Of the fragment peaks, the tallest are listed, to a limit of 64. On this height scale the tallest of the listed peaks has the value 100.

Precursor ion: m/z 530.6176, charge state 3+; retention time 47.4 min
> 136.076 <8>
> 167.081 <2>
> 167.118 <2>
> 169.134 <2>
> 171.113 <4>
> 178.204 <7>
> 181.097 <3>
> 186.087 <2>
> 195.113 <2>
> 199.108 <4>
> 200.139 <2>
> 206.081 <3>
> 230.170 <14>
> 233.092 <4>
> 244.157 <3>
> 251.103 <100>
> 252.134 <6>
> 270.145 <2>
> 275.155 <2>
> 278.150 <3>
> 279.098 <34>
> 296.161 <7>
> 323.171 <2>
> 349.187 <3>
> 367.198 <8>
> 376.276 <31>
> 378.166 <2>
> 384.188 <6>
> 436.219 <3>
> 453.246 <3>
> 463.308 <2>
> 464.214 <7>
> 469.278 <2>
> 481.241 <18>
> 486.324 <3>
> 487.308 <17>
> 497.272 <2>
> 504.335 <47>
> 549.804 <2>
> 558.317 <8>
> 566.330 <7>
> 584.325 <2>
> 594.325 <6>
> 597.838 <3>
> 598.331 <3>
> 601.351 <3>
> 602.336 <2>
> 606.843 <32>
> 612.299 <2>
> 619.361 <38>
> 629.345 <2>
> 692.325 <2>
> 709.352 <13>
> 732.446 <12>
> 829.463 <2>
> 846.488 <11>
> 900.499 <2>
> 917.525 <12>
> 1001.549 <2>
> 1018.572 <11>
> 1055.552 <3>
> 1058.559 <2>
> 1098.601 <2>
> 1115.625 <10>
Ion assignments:
136.076  Y immonium
167.118  internal PP-CO
171.113  internal PT-CO
181.097  internal PT-H2O
186.087  internal AN
195.113  internal PP
199.108  internal PT
230.170  tag ion
244.157  y2-NH3^2
251.103  a2
252.134  internal PTA-H2O
270.145  internal PTA
278.150  internal PPT-H2O
279.098  b2
296.161  internal PPT
367.198  internal PPTA
376.276  y1
378.166  b3
384.188  internal PTAN
481.241  internal PPTAN
486.324  y2-H2O
487.308  y2-NH3
497.272  internal PTANL
504.335  y2
549.804  y8-NH3^2
558.317  y8^2
594.325  internal PPTANL
597.838  y9-H2O^2
598.331  y9-NH3^2
601.351  y3-H2O
602.336  y3-NH3
606.843  y9^2
612.299  internal PTANLD
619.361  y3
732.446  y4
829.463  y5-NH3
846.488  y5
900.499  y6-NH3
917.525  y6
1001.549  y7-NH3
1018.572  y7
1098.601  y8-NH3
1115.625  y8
Likeliest peptide: DYVPPTANLDQK(+229.16), probability 99%
Theoretical neutral mass: 1588.8300 Da
Share of listed intensity explained: 87%
Backbone bonds with an ion: 10 of 11
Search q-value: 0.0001
From protein: Staphylococcal nuclease domain-containing protein 1 (Snd1, Q78PY7)
Location: 328-339
Species: Mus musculus
Measured neutral mass: 1588.831 Da
Order not shown by the fragments: D1-Y2

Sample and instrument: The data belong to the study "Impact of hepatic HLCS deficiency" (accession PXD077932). The origin of the sample is Mus musculus. Sample details: run type: fraction series; material: liver; genotype: Hlcs floxed; time: 24 h fasted; tmt mix: eGFP-injected control and iCre-injected Hlcs liver knockout; fraction: 11. Enzymatic digestion was performed using trypsin. Acquisition details: instrument Orbitrap Fusion Lumos, fragmentation HCD.